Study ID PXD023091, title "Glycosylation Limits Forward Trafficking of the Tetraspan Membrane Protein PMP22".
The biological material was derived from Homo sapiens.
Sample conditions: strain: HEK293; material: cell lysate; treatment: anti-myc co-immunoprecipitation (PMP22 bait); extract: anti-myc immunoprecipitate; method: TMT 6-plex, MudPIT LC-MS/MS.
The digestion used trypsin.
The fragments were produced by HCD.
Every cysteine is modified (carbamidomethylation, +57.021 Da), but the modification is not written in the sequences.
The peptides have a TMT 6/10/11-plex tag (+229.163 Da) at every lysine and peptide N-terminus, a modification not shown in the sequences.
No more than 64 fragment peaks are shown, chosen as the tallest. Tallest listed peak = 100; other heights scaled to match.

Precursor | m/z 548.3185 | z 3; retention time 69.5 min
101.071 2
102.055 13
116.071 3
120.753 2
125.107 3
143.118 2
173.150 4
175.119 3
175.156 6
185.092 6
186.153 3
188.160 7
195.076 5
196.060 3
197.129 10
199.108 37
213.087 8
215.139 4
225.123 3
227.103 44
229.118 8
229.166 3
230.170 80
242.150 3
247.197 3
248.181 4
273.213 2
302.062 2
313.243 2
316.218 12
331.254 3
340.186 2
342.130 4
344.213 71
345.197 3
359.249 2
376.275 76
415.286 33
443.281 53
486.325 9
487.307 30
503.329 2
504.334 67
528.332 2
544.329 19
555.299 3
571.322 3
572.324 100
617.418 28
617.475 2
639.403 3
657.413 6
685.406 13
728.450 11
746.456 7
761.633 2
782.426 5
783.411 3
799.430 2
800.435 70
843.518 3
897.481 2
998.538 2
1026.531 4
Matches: {"NVELDPEIQK": "50%", "NVEIDPEIQK": "50%"}
Peak assignments under the best match:
376.275	y1 +K
504.334	y2 +Q
617.418	y3 +I
746.456	y4 +E
843.518	y5 +P
344.213	b1 +N
443.281	b2 +V
572.324	b3 +E
685.406	b4 +L
800.435	b5 +D
897.481	b6 +P
1026.531	b7 +E
359.249	y1-NH3
486.325	y2-H2O
487.307	y2-NH3
728.450	y4-H2O
555.299	b3-NH3
782.426	b5-H2O
783.411	b5-NH3
316.218	a1
415.286	a2
544.329	a3
657.413	a4
998.538	a7
185.092	int(DP-CO)
199.108	int(PE-CO)
213.087	int(DP)
227.103	int(PE)
229.118	int(VE)
242.150	int(IQ)
340.186	int(PEI)
342.130	int(DPE)
101.071	imm. Q
102.055	imm. E
230.170	cleaved tag